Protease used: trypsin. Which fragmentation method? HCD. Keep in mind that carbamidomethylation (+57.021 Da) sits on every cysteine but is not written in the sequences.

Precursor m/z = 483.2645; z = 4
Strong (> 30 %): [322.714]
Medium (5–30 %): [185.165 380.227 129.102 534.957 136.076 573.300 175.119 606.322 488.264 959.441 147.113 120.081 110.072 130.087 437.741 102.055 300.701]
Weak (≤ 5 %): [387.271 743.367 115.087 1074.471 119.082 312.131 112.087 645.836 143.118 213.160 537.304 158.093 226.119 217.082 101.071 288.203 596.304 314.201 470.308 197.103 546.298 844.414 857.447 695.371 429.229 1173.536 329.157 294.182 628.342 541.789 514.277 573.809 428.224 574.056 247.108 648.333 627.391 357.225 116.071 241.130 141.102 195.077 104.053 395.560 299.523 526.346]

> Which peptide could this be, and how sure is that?
1. IVDGRVVSETN[Deamidated]DTRVLR (99%)

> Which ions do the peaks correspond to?
102.055,imm E
112.087,imm R-NH3
158.093,y1-NH3
175.119,y1
185.165,a2
213.160,b2
217.082,int(SE)
288.203,y2
314.201,y5-NH3^2+
322.714,y5^2+
329.157,int(DGR)
357.225,int(TRV)
380.227,y6^2+
387.271,y3
428.224,int(VDGR)
429.229,y7-NH3^2+
437.741,y7^2+
470.308,int(TRVL)
488.264,y8^2+
526.346,y4-NH3
534.957,y14^3+
573.300,y15^3+
596.304,y10^2+
606.322,y16^3+
627.391,y5-NH3
645.836,y11^2+
695.371,y12^2+
857.447,y7-NH3

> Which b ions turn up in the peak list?
b2.